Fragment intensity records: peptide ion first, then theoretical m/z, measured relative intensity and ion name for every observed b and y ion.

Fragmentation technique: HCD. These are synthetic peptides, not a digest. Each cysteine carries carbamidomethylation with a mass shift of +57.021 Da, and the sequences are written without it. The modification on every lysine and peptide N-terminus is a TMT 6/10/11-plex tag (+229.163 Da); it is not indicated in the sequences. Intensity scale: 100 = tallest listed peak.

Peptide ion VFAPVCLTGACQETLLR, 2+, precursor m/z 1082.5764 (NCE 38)
picco 175.119: 29 = y1
picco 288.203: 5 = y2
picco 329.239: 100 = b1
picco 401.287: 5 = y3
picco 476.307: 98 = b2
picco 502.335: 17 = y4
picco 547.344: 67 = b3
picco 631.377: 3 = y5
picco 644.397: 5 = b4
picco 743.465: 12 = b5
picco 759.436: 3 = y6
picco 903.496: 9 = b6
picco 919.467: 4 = y7
picco 990.504: 4 = y8
picco 1016.580: 5 = b7
picco 1047.525: 11 = y9
picco 1117.628: 3 = b8
picco 1148.573: 10 = y10
picco 1174.649: 2 = b9
picco 1245.686: 3 = b10
picco 1261.657: 7 = y11
picco 1405.717: 2 = b11
picco 1421.688: 7 = y12
picco 1520.756: 2 = y13
picco 1617.809: 22 = y14
picco 1688.846: 5 = y15
picco 1835.914: 6 = y16

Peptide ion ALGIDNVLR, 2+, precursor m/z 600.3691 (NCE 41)
picco 175.119: 95 = y1
picco 288.203: 13 = y2
picco 301.207: 54 = b1
picco 387.271: 7 = y3
picco 414.291: 25 = b2
picco 471.313: 49 = b3
picco 501.314: 100 = y4
picco 584.397: 29 = b4
picco 616.341: 8 = y5
picco 699.424: 86 = b5
picco 729.425: 4 = y6
picco 786.447: 21 = y7
picco 813.467: 85 = b6
picco 899.531: 19 = y8
picco 912.535: 14 = b7

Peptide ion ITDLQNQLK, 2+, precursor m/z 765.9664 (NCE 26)
picco 343.254: 42 = b1
picco 376.276: 36 = y1
picco 444.302: 8 = b2
picco 489.360: 21 = y2
picco 559.329: 100 = b3
picco 617.418: 9 = y3
picco 672.413: 12 = b4
picco 731.461: 12 = y4
picco 800.472: 21 = b5
picco 859.520: 10 = y5
picco 972.604: 100 = y6
picco 1042.573: 12 = b7
picco 1087.631: 8 = y7
picco 1155.657: 25 = b8
picco 1188.679: 46 = y8

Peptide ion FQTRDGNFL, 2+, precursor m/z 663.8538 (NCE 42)
picco 132.102: 18 = y1
picco 279.170: 32 = y2
picco 377.239: 86 = b1
picco 381.727: 22 = b4++
picco 439.240: 42 = b5++
picco 467.751: 10 = b6++
picco 505.297: 100 = b2
picco 524.772: 32 = b7++
picco 598.307: 6 = b8++
picco 606.345: 48 = b3
picco 721.363: 22 = y6
picco 822.410: 20 = y7
picco 950.469: 16 = y8
picco 1048.537: 10 = b7

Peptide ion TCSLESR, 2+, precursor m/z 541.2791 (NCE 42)
picco 175.119: 56 = y1
picco 262.151: 100 = y2
picco 331.218: 7 = b1
picco 491.249: 13 = b2
picco 504.278: 6 = y4
picco 578.281: 51 = b3
picco 691.365: 38 = b4
picco 751.340: 8 = y6
picco 820.407: 32 = b5
picco 907.439: 8 = b6

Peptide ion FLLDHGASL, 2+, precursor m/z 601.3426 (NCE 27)
picco 110.071: 9 = immonium H
picco 219.134: 7 = y2
picco 347.193: 3 = y4
picco 377.239: 1 = b1
picco 428.250: 26 = b5++
picco 456.761: 74 = b6++
picco 484.251: 7 = y5
picco 490.323: 3 = b2
picco 492.279: 100 = b7++
picco 535.795: 60 = b8++
picco 599.278: 3 = y6
picco 603.407: 4 = b3
picco 718.434: 22 = b4
picco 855.493: 9 = b5

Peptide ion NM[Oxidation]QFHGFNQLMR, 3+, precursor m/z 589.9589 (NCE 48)
picco 175.119: 62 = y1
picco 306.159: 15 = y2
picco 344.213: 100 = b1
picco 419.243: 8 = y3
picco 480.732: 3 = b6++
picco 491.249: 23 = b2
picco 501.751: 5 = y8++
picco 547.302: 8 = y4
picco 619.307: 21 = b3
picco 661.345: 13 = y5
picco 766.376: 8 = b4
picco 808.413: 13 = y6
picco 865.435: 46 = y7
picco 1002.494: 8 = y8

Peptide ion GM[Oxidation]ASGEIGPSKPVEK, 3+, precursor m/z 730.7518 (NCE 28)
picco 287.192: 5 = b1
picco 376.276: 26 = y1
picco 434.227: 5 = b2
picco 505.318: 8 = y2
picco 529.852: 13 = y5++
picco 621.895: 36 = y7++
picco 650.405: 47 = y8++
picco 701.440: 100 = y4
picco 706.948: 41 = y9++
picco 745.408: 81 = b11++
picco 778.360: 15 = b6
picco 799.980: 15 = y11++
picco 843.496: 16 = y12++
picco 879.014: 15 = y13++
picco 891.444: 8 = b7
picco 907.990: 9 = b14++
picco 948.466: 5 = b8

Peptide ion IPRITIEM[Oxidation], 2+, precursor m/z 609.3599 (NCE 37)
picco 166.053: 18 = y1
picco 295.096: 6 = y2
picco 343.254: 67 = b1
picco 355.250: 4 = b4++
picco 405.774: 22 = b5++
picco 408.180: 2 = y3
picco 440.307: 7 = b2
picco 462.316: 15 = b6++
picco 526.837: 100 = b7++
picco 596.408: 6 = b3
picco 810.540: 5 = b5
picco 875.466: 33 = y7
picco 923.624: 6 = b6
picco 1052.667: 9 = b7

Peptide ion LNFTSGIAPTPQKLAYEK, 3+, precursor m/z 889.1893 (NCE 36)
picco 343.254: 36 = b1
picco 376.276: 36 = y1
picco 457.297: 32 = b2
picco 505.318: 20 = y2
picco 604.366: 24 = b3
picco 605.384: 16 = y6++
picco 668.382: 28 = y3
picco 705.413: 24 = b4
picco 717.940: 100 = y8++
picco 739.419: 44 = y4
picco 768.464: 4 = y9++
picco 792.445: 16 = b5
picco 816.990: 68 = y10++
picco 849.467: 64 = b6
picco 852.503: 76 = y5
picco 907.532: 24 = b13++
picco 909.050: 4 = y12++
picco 937.561: 12 = y13++
picco 962.551: 60 = b7
picco 964.074: 20 = b14++
picco 981.077: 16 = y14++
picco 999.593: 16 = b15++
picco 1031.601: 16 = y15++
picco 1033.588: 72 = b8
picco 1081.125: 8 = b16++
picco 1105.135: 8 = y16++
picco 1145.646: 8 = b17++
picco 1162.157: 12 = y17++
picco 1209.761: 12 = y6
picco 1231.688: 24 = b10
picco 1434.872: 28 = y8
picco 1456.800: 4 = b12
picco 1535.920: 4 = y9
picco 1632.973: 20 = y10
picco 1704.010: 8 = y11

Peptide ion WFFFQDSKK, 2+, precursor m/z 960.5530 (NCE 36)
picco 376.276: 30 = y1
picco 416.250: 74 = b1
picco 468.300: 5 = y4++
picco 532.329: 5 = y5++
picco 563.318: 54 = b2
picco 605.863: 5 = y6++
picco 679.398: 10 = y7++
picco 710.386: 41 = b3
picco 733.534: 14 = y2
picco 752.932: 18 = y8++
picco 772.919: 6 = b8++
picco 820.566: 100 = y3
picco 857.455: 25 = b4
picco 935.593: 30 = y4
picco 985.513: 15 = b5
picco 1063.651: 24 = y5
picco 1100.540: 64 = b6
picco 1187.572: 6 = b7
picco 1210.720: 40 = y6
picco 1357.788: 39 = y7
picco 1504.856: 37 = y8

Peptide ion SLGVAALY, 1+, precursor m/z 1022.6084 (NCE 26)
picco 317.202: 6 = b1
picco 430.286: 14 = b2
picco 487.308: 13 = b3
picco 586.376: 46 = b4
picco 657.413: 53 = b5
picco 706.413: 2 = y7
picco 728.450: 88 = b6
picco 841.534: 100 = b7

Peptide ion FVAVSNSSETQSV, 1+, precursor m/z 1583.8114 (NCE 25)
picco 333.177: 8 = y3
picco 377.239: 12 = b1
picco 476.307: 35 = b2
picco 547.344: 47 = b3
picco 646.413: 100 = b4
picco 733.445: 33 = b5
picco 847.488: 42 = b6
picco 934.520: 41 = b7
picco 1021.552: 25 = b8
picco 1150.594: 77 = b9
picco 1251.642: 60 = b10
picco 1379.700: 77 = b11
picco 1466.732: 52 = b12

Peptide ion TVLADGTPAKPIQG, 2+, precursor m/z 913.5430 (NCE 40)
picco 204.098: 16 = y2
picco 317.182: 3 = y3
picco 331.218: 100 = b1
picco 414.235: 11 = y4
picco 430.286: 88 = b2
picco 543.370: 61 = b3
picco 614.407: 26 = b4
picco 706.929: 30 = b10++
picco 729.434: 58 = b5
picco 755.456: 4 = b11++
picco 771.493: 17 = y5
picco 786.456: 21 = b6
picco 811.998: 4 = b12++
picco 887.504: 30 = b7
picco 939.582: 21 = y7
picco 984.556: 3 = b8
picco 1055.593: 10 = b9
picco 1097.652: 7 = y9
picco 1212.679: 3 = y10
picco 1283.716: 1 = y11